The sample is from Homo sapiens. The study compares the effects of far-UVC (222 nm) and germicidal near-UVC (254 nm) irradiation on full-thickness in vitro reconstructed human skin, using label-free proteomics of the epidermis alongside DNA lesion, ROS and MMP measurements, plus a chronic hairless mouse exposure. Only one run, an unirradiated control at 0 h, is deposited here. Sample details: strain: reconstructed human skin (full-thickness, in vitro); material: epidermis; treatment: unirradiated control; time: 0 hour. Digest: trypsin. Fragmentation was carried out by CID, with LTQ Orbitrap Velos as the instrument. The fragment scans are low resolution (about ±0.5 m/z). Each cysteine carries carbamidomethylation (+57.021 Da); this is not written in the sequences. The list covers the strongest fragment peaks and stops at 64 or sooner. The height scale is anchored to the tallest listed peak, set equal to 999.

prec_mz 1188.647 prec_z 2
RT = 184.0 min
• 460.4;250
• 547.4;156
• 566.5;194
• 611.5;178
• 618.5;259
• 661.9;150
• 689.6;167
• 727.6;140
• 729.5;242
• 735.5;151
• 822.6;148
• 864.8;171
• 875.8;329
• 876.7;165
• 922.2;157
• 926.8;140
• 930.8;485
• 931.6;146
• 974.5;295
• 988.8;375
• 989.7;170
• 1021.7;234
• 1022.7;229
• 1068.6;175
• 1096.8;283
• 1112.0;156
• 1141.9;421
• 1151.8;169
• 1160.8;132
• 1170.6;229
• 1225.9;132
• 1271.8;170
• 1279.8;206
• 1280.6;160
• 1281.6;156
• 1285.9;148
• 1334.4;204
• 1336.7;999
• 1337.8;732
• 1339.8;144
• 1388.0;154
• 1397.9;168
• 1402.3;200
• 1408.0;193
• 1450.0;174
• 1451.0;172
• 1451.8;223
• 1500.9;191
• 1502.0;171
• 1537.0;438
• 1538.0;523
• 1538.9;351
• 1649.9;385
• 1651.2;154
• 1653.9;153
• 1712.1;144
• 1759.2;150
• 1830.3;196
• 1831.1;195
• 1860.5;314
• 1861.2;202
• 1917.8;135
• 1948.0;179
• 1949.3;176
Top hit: SDLLSPLLSLGQ(deam)YLWAASLAEK - 0.75; or SDLLSPLLSLGQYLWAASLAEK as its M+1 isotope - 0.15
Neutral mass: 2375.279 Da
Assignments under the best match: 460.4 (y4); 547.4 (y5); 618.5 (y6); 689.6 (y7); 875.8 (y8); 876.7 (y8+i); 922.2 (y17-18^2); 926.8 (b9); 988.8 (y9); 989.7 (y9+i); 1021.7 (b10-18); 1096.8 (b11); 1151.8 (y10); 1225.9 (b12); 1337.8 (y12); 1538.0 (y14); 1538.9 (y14+i); 1759.2 (b16); 1861.2 (y17)